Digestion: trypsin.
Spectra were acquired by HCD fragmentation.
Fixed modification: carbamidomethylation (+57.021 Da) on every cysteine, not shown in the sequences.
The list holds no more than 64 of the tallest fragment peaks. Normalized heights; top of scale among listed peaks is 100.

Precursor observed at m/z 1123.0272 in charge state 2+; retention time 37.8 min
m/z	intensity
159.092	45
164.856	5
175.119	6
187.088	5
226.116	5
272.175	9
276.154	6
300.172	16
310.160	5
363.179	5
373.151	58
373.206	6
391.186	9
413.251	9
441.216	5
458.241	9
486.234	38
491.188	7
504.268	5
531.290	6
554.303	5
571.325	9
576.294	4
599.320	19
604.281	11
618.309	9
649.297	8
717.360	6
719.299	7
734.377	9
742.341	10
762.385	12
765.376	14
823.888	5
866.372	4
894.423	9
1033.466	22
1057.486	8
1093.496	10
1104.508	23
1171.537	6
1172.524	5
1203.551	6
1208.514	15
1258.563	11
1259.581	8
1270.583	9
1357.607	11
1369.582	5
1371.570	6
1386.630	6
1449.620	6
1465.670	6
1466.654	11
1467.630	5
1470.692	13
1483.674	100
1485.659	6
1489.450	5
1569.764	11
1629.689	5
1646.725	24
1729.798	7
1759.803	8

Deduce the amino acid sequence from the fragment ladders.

Precursor at m/z 1123.0272 and 2+, hence neutral mass 2244.040 Da.

The y ions, taken from the C-terminus, build up from water plus a proton (19.018):
y2 276.154: +257.136 = a gap that could be A + W, or E + K, or R + T
y3 391.186: +115.032 = D
y4 504.268: +113.082 = L/I
y5 618.309: +114.041 = N
y6 765.376: +147.067 = F
y7 894.423: +129.047 = E
y8 1057.486: +163.063 = Y
y9 1171.537: +114.051 = N
y10 1258.563: +87.026 = S
y11 1386.630: +128.067 = Q
y12 1483.674: +97.044 = P
y13 1646.725: +163.051 = Y
y14 1759.803: +113.078 = L/I
From the end of the y ladder to the whole peptide (MH+): 485.24 = a stretch of undetermined residues

b-ion ladder, read starting at the N-terminus, from a single proton (1.007):
b? 373.151: +372.144 = possibly W + W
b? 486.234: +113.083 = L/I
b? 599.320: +113.086 = L/I
b? 762.385: +163.065 = Y

Putting the steps together: (372.144 Da)LLYPQSNYEFNLD(257.136 Da). This is not a full sequence. L = Leu or Ile.

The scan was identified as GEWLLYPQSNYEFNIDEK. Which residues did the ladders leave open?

372.144 = GEW (calculated 372.143)
257.136 = EK (calculated 257.138)
The whole peptide comes to 2244.038 Da, against 2244.040 measured.

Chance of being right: 0.99
Matched peaks:
159.092: imm(W)
272.175: int WL-CO
276.154: y2
300.172: int WL
373.151: b3
391.186: y3
458.241: a4
486.234: b4
504.268: y4
571.325: a5
599.320: b5
618.309: y5
719.299: int PQSNYE
742.341: y12(2+)
762.385: b6
765.376: y6
894.423: y7
1057.486: y8
1171.537: y9
1258.563: y10
1369.582: y11-NH3
1386.630: y11
1465.670: y12-H2O
1466.654: y12-NH3
1483.674: y12
1646.725: y13
1759.803: y14